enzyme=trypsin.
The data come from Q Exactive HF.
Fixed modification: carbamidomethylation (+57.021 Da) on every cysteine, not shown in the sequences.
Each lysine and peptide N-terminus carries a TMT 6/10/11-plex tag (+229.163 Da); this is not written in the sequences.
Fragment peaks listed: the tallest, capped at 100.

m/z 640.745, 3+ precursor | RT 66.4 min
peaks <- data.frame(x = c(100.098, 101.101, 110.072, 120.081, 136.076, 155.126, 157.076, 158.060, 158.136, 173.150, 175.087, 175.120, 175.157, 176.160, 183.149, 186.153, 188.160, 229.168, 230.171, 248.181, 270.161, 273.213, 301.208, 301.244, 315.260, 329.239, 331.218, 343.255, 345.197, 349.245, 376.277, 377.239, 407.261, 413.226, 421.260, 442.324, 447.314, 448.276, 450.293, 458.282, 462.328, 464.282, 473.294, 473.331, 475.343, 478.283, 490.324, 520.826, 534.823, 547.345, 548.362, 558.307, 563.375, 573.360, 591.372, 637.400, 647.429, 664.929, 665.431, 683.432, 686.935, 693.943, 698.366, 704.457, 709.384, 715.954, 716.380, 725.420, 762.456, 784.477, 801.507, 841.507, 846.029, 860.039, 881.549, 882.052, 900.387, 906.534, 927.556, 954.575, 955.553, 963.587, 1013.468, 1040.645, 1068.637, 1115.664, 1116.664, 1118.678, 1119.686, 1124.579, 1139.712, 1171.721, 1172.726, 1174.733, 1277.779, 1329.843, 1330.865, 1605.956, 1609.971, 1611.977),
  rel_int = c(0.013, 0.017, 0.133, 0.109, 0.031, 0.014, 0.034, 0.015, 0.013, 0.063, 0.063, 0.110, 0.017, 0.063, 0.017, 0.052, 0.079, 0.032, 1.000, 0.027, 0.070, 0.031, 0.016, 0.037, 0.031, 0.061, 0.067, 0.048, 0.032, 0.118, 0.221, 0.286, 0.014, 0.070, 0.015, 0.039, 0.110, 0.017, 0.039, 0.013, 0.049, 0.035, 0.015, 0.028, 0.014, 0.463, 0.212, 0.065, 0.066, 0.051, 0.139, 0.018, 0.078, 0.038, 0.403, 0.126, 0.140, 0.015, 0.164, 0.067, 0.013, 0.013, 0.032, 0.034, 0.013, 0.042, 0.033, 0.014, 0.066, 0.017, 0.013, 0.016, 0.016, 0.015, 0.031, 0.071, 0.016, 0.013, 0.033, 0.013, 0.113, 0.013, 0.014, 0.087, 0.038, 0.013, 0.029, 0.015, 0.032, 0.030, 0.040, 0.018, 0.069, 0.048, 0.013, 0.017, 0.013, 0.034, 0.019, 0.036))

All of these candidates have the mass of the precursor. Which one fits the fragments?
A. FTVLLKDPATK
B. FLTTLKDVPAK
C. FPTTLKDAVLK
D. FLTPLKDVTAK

Choose D, FLTPLKDVTAK. Number of matched b and y ions: 5 for A, 9 for B, 2 for C and 14 for D.

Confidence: 0.99
Assignments: Imm-F at 120.081; whole tag at 230.171; a_1 at 349.245; y_1 at 376.277; b_1 at 377.239; y_2 at 447.314; a_2 at 462.328; b_2 at 490.324; y_3 at 548.362; a_3 at 563.375; b_3-H2O at 573.360; b_3 at 591.372; b_7++ at 637.400; y_4 at 647.429; y_8++ at 665.431; int PLKD at 683.432; b_8++ at 686.935; y_9++ at 715.954; y_5 at 762.456; b_5 at 801.507; y_8 at 1329.843